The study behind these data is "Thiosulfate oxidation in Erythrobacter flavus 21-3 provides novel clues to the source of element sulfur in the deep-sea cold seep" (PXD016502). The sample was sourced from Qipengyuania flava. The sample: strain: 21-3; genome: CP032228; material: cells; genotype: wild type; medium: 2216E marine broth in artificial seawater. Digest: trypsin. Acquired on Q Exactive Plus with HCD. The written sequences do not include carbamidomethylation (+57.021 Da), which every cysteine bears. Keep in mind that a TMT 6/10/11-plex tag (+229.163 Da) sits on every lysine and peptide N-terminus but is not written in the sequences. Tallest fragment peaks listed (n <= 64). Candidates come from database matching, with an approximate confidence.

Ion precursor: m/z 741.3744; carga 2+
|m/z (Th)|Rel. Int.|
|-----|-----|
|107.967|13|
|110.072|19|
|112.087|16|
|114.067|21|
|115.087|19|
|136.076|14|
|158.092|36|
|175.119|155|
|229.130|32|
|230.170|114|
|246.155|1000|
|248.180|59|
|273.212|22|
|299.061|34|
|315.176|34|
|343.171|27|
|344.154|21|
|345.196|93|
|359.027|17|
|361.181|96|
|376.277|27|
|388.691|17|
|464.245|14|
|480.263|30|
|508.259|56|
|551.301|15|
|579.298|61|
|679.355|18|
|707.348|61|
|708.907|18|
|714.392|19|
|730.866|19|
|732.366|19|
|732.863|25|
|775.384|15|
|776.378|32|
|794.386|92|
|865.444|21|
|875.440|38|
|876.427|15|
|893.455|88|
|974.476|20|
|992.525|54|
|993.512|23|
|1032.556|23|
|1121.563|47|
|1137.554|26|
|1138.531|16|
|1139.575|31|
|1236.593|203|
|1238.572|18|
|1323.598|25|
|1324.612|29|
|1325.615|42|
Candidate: DYAQSVVEN[Deamidated]AR (confidence 0.99)
Molecular formula: C60[13C]4H101N16[15N]O23
Mass error: -1.2 ppm
Intensity explained: 81%
Backbone bonds with an ion: 10 of 10
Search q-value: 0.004
Source protein: Serine hydroxymethyltransferase (glyA, A0A5P6NEJ3)
Location: 298-308
Residues the ladder does not order: none
What each peak is: 246.155 = y2+; 1236.593 = b9+; 175.119 = y1+; 230.170 = tag ion; 361.181 = y3+; 345.196 = b1+; 794.386 = b5+; 893.455 = b6+; 707.348 = b4+; 579.298 = b3+; 508.259 = b2+; 992.525 = b7+; 1121.563 = b8+; 875.440 = b6-H2O+; 158.092 = y1-NH3+; 776.378 = b5-H2O+; 229.130 = y2-NH3+; 480.263 = a2+; 343.171 = y3-H2O+; 1137.554 = y10+; 732.863 = p-NH3++; 344.154 = y3-NH3+; 974.476 = y9+; 732.366 = p-H2O++; 679.355 = a4+; 112.087 = immonium R-NH3; 551.301 = a3+; 876.427 = b6-NH3+; 775.384 = y7+; 136.076 = immonium Y